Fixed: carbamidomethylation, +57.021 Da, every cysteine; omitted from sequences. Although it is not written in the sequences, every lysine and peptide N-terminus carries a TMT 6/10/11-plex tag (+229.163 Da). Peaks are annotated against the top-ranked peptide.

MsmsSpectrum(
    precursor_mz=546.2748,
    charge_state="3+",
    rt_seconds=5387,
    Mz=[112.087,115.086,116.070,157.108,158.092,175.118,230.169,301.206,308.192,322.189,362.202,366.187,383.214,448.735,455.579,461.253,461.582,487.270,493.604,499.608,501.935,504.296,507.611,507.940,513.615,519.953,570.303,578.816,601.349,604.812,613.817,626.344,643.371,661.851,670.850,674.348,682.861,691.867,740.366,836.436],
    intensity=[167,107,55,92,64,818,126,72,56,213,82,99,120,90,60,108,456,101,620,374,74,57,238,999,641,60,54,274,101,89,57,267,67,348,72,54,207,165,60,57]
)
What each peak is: 175.118: y1, 301.206: b1, 487.270: b3, 643.371: b4, 322.189: b4²⁺, 570.303: b10²⁺, 157.108: y1-H2O, 158.092: y1-NH3, 448.735: y9-H3PO4²⁺, 626.344: b4-NH3, 362.202: b5-NH3²⁺, 604.812: b11-H3PO4²⁺, 682.861: b12-H3PO4²⁺, 513.615: p-H3PO4³⁺, 112.087: imm R-NH3, 230.169: tag ion
Call: AGERPPSASGS(+79.97)RR (low); or AGERPPSAS(+79.97)GSRR (very low); or AGERPPS(+79.97)ASGSRR (very low)
The site of the modification is ambiguous.
Source protein: SAM domain-containing protein (CHLRE_01g004550v5, A0A2K3E531); Position in protein: 436-448; Precursor neutral mass: 1635.803 Da

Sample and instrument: The sample was taken from Chlamydomonas reinhardtii. Recorded for this sample: method: TMT 6-plex, Q Exactive Plus. Peptides were generated by digestion with trypsin. The fragments were produced by HCD.